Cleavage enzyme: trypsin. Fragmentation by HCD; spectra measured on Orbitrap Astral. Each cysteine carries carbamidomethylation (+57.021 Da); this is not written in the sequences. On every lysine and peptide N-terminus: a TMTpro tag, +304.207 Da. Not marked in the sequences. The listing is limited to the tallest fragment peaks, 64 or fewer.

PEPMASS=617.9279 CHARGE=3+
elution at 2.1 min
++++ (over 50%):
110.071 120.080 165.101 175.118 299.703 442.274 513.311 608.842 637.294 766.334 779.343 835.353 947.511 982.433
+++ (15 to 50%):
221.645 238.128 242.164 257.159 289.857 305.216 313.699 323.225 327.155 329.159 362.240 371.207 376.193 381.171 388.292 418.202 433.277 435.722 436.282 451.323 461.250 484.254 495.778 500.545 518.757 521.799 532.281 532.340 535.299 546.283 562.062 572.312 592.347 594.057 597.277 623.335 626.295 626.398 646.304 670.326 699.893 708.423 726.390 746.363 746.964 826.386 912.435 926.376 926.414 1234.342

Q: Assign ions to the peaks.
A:
| m/z | ion |
|---|---|
| 175.118 | y1+ +R |
| 376.193 | y3+ +SN |
| 532.281 | y5+ +GV |
| 779.343 | y7+ +CS |
| 926.414 | y8+ +F |
| 362.240 | b1+ +G |
| 637.294 | b3+ +CD |
| 766.334 | b4+ +E |
| 926.376 | b5+ +C |
| 381.171 | y7-H2O++ |
| 120.080 | imm F |
| 305.216 | cleaved tag |

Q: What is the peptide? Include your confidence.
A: GCDECFCSGVSNR [near certain, 99%]

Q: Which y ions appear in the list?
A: y1, y3, y5, y7 and y8.

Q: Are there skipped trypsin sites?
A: The peptide contains none.

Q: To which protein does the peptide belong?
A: Laminin subunit alpha-2 (LAMA2, P24043), residues 514 to 526.

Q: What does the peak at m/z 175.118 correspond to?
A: At m/z 175.118 the ion is y1+, which denotes the last residue (R), charge 1+.